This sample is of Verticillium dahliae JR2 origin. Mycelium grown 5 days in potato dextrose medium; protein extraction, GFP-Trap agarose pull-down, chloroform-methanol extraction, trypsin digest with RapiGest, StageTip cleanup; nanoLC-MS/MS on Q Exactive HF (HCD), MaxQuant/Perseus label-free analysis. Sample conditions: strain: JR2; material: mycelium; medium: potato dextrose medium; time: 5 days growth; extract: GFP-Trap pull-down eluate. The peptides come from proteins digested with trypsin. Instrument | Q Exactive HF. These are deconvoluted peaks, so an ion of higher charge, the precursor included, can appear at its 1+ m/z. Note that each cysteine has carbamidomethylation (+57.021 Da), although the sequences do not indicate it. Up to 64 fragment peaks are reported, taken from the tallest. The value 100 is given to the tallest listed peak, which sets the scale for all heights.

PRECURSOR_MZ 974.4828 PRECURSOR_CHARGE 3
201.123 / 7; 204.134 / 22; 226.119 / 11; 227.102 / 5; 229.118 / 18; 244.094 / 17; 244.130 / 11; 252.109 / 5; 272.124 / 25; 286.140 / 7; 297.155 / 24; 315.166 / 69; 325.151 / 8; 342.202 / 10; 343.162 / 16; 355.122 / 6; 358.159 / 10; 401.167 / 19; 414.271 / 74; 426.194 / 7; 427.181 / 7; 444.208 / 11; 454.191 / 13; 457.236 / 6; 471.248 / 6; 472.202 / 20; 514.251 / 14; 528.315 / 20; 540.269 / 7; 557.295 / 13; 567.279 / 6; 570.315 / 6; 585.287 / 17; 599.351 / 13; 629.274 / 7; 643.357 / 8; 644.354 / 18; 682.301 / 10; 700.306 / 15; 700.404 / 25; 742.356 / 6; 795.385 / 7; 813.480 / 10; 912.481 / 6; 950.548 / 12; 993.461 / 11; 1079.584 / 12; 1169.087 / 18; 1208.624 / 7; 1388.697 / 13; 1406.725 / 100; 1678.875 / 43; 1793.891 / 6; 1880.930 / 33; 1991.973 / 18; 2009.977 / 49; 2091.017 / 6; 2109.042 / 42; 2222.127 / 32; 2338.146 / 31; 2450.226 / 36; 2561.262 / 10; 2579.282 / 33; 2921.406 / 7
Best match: AN(+0.98)GVELDLVESDGSKPTEEHLTANPLGK
How sure: 0.95
Alternative assignments: -
Calculated monoisotopic mass: 2920.4302 Da
Matched intensity: 81%
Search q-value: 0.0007
From protein: Elongation factor 1-gamma (BJF96_g5925, A0A2J8CL00)
Position in protein: 24-51
Neutral mass: 2920.427 Da
Order not shown by the fragments: A1-G3, G13-K15, P16-T17, P25-L26, G27-K28
Ions assigned: 204.134: y2; 414.271: y4; 528.315: y5; 599.351: y6; 700.404: y7; 813.480: y8; 950.548: y9; 1079.584: y10; 1208.624: y11; 1406.725: y13; 1678.875: y16; 1793.891: y17; 1880.930: y18; 2009.977: y19; 2109.042: y20; 2222.127: y21; 1169.087: y22²⁺; 2450.226: y23; 2579.282: y24; 244.094: b3; 343.162: b4; 472.202: b5; 585.287: b6; 700.306: b7; 1991.973: y19-H2O; 2091.017: y20-H2O; 2561.262: y24-H2O; 325.151: b4-H2O; 454.191: b5-H2O; 567.279: b6-H2O; 682.301: b7-H2O; 795.385: b8-H2O; 315.166: a4; 444.208: a5; 557.295: a6; 201.123: int. VE-CO; 229.118: int. VE; 272.124: int. N(+0.98)GV; 286.140: int. GVE; 342.202: int. VEL; 358.159: int. ELD; 401.167: int. N(+0.98)GVE; 471.248: int. ELDL